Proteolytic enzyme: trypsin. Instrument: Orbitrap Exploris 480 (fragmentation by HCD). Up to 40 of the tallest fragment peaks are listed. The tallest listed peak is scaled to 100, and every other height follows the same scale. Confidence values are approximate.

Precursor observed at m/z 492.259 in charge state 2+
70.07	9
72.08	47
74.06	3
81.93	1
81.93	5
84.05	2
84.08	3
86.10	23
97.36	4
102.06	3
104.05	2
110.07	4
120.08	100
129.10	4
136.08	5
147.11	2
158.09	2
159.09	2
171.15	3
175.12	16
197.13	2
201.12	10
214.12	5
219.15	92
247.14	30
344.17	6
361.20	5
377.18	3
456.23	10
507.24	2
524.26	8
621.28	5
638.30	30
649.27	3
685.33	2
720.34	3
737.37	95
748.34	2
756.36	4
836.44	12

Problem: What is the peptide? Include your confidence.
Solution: FVVNYWR - 99%

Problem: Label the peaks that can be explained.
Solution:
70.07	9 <unassigned>
72.08	47 <imm(V)>
74.06	3 <unassigned>
81.93	1 <unassigned>
81.93	5 <unassigned>
84.05	2 <unassigned>
84.08	3 <unassigned>
86.10	23 <unassigned>
97.36	4 <unassigned>
102.06	3 <unassigned>
104.05	2 <unassigned>
110.07	4 <unassigned>
120.08	100 <imm(F)>
129.10	4 <unassigned>
136.08	5 <imm(Y)>
147.11	2 <unassigned>
158.09	2 <y1-NH3>
159.09	2 <imm(W)>
171.15	3 <unassigned>
175.12	16 <y1>
197.13	2 <unassigned>
201.12	10 <unassigned>
214.12	5 <internal VN>
219.15	92 <a2>
247.14	30 <b2>
344.17	6 <y2-NH3>
361.20	5 <y2>
377.18	3 <internal VNY>
456.23	10 <unassigned>
507.24	2 <y3-NH3>
524.26	8 <y3>
621.28	5 <y4-NH3>
638.30	30 <y4>
649.27	3 <unassigned>
685.33	2 <unassigned>
720.34	3 <y5-NH3>
737.37	95 <y5>
748.34	2 <unassigned>
756.36	4 <unassigned>
836.44	12 <y6>